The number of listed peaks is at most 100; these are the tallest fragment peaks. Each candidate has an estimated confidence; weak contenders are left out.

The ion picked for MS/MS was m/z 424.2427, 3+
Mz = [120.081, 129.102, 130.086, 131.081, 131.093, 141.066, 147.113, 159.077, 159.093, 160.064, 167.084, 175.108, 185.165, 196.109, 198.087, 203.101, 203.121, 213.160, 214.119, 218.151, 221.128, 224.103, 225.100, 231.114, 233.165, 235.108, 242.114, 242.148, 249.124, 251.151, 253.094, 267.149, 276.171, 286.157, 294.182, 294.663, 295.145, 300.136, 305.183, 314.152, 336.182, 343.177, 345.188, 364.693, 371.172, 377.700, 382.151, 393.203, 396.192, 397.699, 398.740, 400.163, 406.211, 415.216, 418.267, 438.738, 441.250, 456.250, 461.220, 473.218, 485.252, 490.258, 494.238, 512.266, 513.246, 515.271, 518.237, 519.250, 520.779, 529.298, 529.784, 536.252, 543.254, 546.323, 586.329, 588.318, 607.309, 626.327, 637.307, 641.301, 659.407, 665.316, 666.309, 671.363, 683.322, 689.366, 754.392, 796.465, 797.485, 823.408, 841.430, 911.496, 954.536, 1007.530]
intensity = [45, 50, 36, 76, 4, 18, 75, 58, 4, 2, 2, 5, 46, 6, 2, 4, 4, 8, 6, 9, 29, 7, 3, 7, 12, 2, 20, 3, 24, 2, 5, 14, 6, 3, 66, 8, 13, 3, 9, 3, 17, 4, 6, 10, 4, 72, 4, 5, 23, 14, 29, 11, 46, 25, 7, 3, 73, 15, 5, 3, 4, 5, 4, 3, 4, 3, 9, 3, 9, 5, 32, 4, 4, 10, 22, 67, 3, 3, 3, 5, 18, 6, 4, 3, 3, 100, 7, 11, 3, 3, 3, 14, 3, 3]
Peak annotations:
- y1, 147.11
- y2, 218.15
- y3, 305.18
- y4, 418.27
- y5, 546.32
- y6, 659.41
- y7, 796.47
- y7²⁺, 398.74
- y8, 911.50
- y8²⁺, 456.25
- y9²⁺, 529.78
- y10²⁺, 586.33
- b2, 213.16
- y1-H2O, 129.10
- y1-NH3, 130.09
- y5-NH3, 529.30
- y9-H2O²⁺, 520.78
- a2, 185.17
- int. FDH, 400.16
- int. DHLQ, 494.24
- int. LFDH, 513.25
- imm(F), 120.08
Likeliest peptide: VLFDHLQLSAK (0.99)
Modified residues: none
Formula: C59H95N15O16
Error: -1.5 ppm
Explained intensity: 32%
Bond coverage: 10 of 10
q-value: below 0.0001
Neutral mass: 1269.706 Da

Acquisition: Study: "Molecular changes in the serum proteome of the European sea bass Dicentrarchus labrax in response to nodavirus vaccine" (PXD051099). Sample: Dicentrarchus labrax. Digestion of the proteins employed trypsin. Note that the instrument was Orbitrap Exploris 480.